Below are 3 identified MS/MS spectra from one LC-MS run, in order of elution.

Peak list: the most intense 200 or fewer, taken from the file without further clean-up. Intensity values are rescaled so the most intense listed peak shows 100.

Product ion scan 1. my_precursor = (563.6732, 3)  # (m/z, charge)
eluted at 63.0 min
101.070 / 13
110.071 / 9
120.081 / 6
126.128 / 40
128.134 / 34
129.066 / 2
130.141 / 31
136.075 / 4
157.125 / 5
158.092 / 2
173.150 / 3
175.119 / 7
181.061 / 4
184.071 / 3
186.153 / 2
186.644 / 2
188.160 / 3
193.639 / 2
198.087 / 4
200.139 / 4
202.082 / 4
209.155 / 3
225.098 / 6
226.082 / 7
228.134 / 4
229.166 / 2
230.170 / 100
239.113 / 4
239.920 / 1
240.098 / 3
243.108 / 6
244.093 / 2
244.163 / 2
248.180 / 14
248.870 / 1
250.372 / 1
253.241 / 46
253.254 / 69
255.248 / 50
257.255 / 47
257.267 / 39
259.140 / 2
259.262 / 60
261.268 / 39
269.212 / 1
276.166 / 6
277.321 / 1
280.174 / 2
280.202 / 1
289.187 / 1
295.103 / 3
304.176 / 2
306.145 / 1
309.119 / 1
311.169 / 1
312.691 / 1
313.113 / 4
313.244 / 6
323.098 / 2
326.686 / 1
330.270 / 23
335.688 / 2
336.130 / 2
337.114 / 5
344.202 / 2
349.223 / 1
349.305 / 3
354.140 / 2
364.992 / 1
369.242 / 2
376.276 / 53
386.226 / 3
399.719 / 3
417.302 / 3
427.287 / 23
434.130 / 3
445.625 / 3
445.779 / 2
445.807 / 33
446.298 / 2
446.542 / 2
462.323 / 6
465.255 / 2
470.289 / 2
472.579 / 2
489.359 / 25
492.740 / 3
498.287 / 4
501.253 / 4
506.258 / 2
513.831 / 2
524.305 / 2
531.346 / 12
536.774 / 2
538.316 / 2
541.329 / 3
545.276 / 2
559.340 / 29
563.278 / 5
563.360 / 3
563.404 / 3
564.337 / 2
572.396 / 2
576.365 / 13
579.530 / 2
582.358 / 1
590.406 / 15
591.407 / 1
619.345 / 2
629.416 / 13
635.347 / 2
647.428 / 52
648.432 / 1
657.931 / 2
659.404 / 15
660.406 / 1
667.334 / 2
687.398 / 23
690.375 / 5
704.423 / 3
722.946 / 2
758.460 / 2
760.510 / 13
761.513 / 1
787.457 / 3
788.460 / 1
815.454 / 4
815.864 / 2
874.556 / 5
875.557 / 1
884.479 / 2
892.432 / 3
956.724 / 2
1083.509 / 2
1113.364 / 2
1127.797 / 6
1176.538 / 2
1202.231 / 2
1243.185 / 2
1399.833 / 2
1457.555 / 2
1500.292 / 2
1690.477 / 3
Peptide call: K(+229.16)SNQQNLGTIK(+229.16)
Est. probability: 95%
Explained peaks:
- imm. Q, 101.070
- tag reporter, 126.128
- tag reporter, 128.134
- tag reporter, 130.141
- tag ion, 230.170
- b3^2, 280.174
- a1, 330.270
- b4-17^2, 335.688
- b4^2, 344.202
- y1, 376.276
- b5-17^2, 399.719
- a2, 417.302
- b2-18, 427.287
- b6^2, 465.255
- y2, 489.359
- a3, 531.346
- b3-18, 541.329
- b3, 559.340
- y3-18, 572.396
- y3, 590.406
- y3 13C, 591.407
- y4-18, 629.416
- y4, 647.428
- y4 13C, 648.432
- a4, 659.404
- a4 13C, 660.406
- b4, 687.398
- y5, 760.510
- y5 13C, 761.513
- a5, 787.457
- a5 13C, 788.460
- b5, 815.454
- y6, 874.556
- y6 13C, 875.557

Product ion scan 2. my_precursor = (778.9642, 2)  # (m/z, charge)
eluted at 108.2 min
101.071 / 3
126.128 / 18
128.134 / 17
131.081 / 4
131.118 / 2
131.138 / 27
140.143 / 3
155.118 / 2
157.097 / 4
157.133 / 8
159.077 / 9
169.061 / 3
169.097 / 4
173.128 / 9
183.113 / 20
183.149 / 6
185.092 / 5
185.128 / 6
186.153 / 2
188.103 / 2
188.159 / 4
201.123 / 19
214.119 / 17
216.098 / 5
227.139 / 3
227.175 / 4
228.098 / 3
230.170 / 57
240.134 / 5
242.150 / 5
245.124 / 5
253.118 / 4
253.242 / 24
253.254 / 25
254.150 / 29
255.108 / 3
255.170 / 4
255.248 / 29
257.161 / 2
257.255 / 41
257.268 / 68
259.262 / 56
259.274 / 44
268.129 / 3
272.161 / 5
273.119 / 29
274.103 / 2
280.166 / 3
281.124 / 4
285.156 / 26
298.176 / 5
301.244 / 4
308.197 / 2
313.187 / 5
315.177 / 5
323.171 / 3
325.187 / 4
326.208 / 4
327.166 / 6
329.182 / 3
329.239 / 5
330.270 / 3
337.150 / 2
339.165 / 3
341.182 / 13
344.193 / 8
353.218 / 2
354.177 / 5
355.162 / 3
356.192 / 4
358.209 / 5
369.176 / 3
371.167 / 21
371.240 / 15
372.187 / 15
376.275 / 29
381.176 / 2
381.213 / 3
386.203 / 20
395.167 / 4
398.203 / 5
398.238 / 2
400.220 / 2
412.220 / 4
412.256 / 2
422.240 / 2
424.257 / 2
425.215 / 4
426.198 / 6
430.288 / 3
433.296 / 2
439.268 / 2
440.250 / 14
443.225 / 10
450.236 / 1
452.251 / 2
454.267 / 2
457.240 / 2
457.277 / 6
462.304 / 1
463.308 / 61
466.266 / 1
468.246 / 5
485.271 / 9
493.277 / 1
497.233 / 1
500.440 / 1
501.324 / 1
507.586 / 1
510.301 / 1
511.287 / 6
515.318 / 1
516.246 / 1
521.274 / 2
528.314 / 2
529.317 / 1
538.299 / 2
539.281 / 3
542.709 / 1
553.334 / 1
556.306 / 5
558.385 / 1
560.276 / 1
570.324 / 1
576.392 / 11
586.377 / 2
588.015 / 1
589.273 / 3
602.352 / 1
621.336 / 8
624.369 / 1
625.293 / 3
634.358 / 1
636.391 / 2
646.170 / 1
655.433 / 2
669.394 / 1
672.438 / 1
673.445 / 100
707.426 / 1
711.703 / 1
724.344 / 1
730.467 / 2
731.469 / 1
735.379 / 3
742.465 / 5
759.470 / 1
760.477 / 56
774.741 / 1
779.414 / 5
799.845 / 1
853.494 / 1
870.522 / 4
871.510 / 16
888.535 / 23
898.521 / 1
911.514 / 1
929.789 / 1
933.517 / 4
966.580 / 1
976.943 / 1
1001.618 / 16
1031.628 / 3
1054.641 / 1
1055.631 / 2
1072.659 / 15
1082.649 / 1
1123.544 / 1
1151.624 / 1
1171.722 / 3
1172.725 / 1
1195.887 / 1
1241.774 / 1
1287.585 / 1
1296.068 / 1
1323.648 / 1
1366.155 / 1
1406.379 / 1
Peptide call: LSANVALQSPISK(+229.16)
Est. probability: 99%
Explained peaks:
- imm. Q, 101.071
- tag reporter, 126.128
- tag reporter, 128.134
- tag reporter, 131.138
- a2, 173.128
- b2-18, 183.113
- b2, 201.123
- tag ion, 230.170
- b3-18, 254.150
- SAN-18 internal, 255.108
- b3, 272.161
- SAN internal, 273.119
- SPI-18 internal, 280.166
- ANV internal, 285.156
- SPI internal, 298.176
- ALQ internal, 313.187
- LQS internal, 329.182
- ANVA internal, 356.192
- a4, 358.209
- b4-17, 369.176
- SANV internal, 372.187
- y1, 376.275
- b4, 386.203
- NVAL internal, 398.238
- ALQS internal, 400.220
- VALQ internal, 412.256
- a5, 457.277
- y2, 463.308
- b5-17, 468.246
- b5, 485.271
- y8-17^2, 528.314
- b6-18, 538.299
- b6-17, 539.281
- b6, 556.306
- y3-18, 558.385
- y3, 576.392
- y4-18, 655.433
- b7, 669.394
- y4, 673.445
- y5-18, 742.465
- y5, 760.477
- y6-18, 870.522
- y6-17, 871.510
- y6, 888.535
- y7, 1001.618
- y8-18, 1054.641
- y8-17, 1055.631
- y8, 1072.659
- y9, 1171.722
- y9 13C, 1172.725

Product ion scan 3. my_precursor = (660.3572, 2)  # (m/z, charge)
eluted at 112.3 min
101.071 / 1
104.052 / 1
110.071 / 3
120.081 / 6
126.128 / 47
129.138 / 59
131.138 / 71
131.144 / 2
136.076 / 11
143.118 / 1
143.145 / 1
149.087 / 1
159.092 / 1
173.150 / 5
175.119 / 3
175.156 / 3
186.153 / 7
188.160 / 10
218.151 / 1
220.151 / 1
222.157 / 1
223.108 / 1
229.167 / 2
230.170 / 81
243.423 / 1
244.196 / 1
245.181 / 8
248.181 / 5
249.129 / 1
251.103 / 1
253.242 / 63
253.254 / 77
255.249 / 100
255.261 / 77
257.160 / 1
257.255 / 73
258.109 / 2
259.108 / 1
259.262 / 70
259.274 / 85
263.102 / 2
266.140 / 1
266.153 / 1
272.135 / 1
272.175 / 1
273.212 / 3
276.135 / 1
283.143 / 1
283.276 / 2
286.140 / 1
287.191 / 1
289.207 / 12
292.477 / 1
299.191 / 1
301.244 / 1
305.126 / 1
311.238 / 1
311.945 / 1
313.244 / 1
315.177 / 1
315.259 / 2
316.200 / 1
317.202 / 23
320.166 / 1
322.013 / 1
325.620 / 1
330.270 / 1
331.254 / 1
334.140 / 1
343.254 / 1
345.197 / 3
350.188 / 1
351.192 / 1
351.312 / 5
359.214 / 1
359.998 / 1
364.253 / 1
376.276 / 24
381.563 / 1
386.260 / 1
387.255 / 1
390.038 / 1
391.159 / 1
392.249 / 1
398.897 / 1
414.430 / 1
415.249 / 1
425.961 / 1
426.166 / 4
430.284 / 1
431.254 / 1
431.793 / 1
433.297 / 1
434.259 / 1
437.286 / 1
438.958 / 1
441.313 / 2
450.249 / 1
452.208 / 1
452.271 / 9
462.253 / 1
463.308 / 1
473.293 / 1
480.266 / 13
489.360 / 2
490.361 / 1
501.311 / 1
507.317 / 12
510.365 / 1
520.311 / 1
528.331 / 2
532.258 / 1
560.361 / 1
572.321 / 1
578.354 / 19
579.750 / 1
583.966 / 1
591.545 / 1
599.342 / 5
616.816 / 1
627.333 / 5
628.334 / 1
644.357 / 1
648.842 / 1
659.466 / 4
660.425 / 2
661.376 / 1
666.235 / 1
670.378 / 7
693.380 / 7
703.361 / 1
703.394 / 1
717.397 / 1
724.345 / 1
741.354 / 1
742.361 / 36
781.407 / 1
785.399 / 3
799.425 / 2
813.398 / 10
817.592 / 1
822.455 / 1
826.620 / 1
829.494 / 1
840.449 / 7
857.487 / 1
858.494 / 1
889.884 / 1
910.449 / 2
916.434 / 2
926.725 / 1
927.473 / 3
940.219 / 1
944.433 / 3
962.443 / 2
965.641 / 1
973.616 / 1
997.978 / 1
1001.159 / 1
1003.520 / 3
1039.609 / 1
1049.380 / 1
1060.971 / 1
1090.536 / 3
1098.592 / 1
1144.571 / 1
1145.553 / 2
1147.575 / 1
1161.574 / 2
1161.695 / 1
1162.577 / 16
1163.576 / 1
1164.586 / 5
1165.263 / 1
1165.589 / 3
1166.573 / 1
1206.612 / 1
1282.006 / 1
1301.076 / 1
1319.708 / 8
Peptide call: (+229.16)-SYFN(+0.98)AMK(+229.16)
Est. probability: 99%
Explained peaks:
- imm. M, 104.052
- imm. F, 120.081
- tag reporter, 126.128
- tag reporter, 129.138
- tag reporter, 131.138
- tag reporter, 131.144
- imm. Y, 136.076
- tag ion, 230.170
- a1, 289.207
- b1, 317.202
- FN(+0.98)A internal, 334.140
- y1, 376.276
- YFN(+0.98) internal, 426.166
- a2, 452.271
- b2-18, 462.253
- b2, 480.266
- y2, 507.317
- y3, 578.354
- a3, 599.342
- b3, 627.333
- b3 13C, 628.334
- y4, 693.380
- b4-18, 724.345
- b4, 742.361
- a5, 785.399
- b5, 813.398
- y5, 840.449
- b6, 944.433
- y6, 1003.520
- prec, 1319.708

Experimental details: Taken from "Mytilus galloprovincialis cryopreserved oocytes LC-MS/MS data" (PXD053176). Organism(s): Mytilus galloprovincialis. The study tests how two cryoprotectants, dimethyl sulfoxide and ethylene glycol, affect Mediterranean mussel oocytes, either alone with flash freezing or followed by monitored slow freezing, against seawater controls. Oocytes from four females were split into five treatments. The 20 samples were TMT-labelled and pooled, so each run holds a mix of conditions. Conditions of this sample: material: oocytes; multiplexed conditions: seawater control, DMSO 1.5 M, ethylene glycol 1.5 M, each cryoprotectant with flash freezing or monitored slow freezing; fraction: 5. Cleavage enzyme: trypsin. Measured on LTQ Orbitrap Elite.